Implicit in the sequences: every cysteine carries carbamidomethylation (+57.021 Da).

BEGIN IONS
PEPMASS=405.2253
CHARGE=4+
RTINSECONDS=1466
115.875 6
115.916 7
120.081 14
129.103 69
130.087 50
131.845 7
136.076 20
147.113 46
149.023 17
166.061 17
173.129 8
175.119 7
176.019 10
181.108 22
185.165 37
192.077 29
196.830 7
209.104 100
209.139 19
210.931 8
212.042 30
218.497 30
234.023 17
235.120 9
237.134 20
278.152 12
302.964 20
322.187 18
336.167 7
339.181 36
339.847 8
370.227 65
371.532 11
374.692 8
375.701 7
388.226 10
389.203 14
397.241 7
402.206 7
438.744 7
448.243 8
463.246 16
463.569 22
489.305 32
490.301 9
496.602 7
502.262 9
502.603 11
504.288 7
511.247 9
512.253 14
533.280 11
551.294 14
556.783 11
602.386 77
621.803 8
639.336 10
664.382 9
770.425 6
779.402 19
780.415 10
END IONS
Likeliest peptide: LVQKKDTGHVYAMK
Match confidence: confident
Alternative assignments: nothing close
Mods: none
Error: +0.8 ppm
Order not fixed by the main ion series: V2-Q3, D6-G8, Y11-A12
Matched peaks:
- 147.11: y1
- 278.15: y2
- 512.25: y4
- 374.69: y6++
- 511.25: y9++
- 639.34: y11++
- 502.26: y13+++
- 504.29: b9++
- 129.10: y1-H2O
- 130.09: y1-NH3
- 185.17: a2
- 136.08: Imm-Y
Another precursor seems to contribute: AHLGTALK/2 at m/z 405.75, with b2 209.10, b3 322.19, y5 489.31, b6 551.29, y6 602.39

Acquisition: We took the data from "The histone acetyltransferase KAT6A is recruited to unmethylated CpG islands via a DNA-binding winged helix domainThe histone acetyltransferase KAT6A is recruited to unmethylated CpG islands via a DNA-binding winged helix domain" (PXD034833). Organism of origin: Homo sapiens. The sample: strain: HEK293; material: cells; extract: FLAG immunoprecipitation. Proteins were cut into peptides with trypsin. MS/MS on Q Exactive HF, fragmentation by HCD.